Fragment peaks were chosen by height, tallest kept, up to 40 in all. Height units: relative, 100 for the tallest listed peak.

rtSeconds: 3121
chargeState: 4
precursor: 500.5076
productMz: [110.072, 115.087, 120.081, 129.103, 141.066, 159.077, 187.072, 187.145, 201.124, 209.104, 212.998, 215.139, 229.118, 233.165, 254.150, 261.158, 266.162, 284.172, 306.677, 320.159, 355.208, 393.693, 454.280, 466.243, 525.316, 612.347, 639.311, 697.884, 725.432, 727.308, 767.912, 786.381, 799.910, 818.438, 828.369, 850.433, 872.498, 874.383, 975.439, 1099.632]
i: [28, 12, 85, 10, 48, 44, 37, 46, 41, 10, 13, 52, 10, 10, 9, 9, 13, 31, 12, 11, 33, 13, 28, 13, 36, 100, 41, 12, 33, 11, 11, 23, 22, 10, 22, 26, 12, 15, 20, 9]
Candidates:
1. ADLTGM[Oxidation]TGHGGLFLSAVAHK (confidence 99%)
PTMs: oxidation on M6
Formula: C87H139N25O27S
Calculated mass: 1997.9993 Da
Precursor error: +1.0 ppm
Matched intensity: 75%
Bond coverage: 12 of 19
From protein: Leukocyte elastase inhibitor isoform X1 (serpinb1, A0AC58I2K6)
Position in protein: 303-322
Organism: Danio rerio
Ions assigned: 284.172 [y2+] | 355.208 [y3+] | 454.280 [y4+] | 525.316 [y5+] | 612.347 [y6+] | 306.677 [y6++] | 725.432 [y7+] | 872.498 [y8+] | 1099.632 [y11+] | 697.884 [y14++] | 799.910 [y16++] | 850.433 [y17++] | 187.072 [b2+] | 129.103 [y1-H2O+] | 266.162 [y2-H2O+] | 767.912 [y16-CH4SO++] | 818.438 [y17-CH4SO++] | 159.077 [a2+] | 187.145 [internal LT-CO] | 201.124 [internal LS] | 209.104 [internal AH] | 215.139 [internal LT] | 229.118 [internal DL] | 233.165 [internal LF-CO] | 261.158 [internal LF] | 110.072 [H immonium] | 120.081 [F immonium]

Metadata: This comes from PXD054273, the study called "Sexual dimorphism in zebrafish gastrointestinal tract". Biological source: Danio rerio. Sample details: material: gastrointestinal tract. Digestion protease: trypsin. For these measurements the instrument was Q Exactive HF and fragmentation was done by HCD.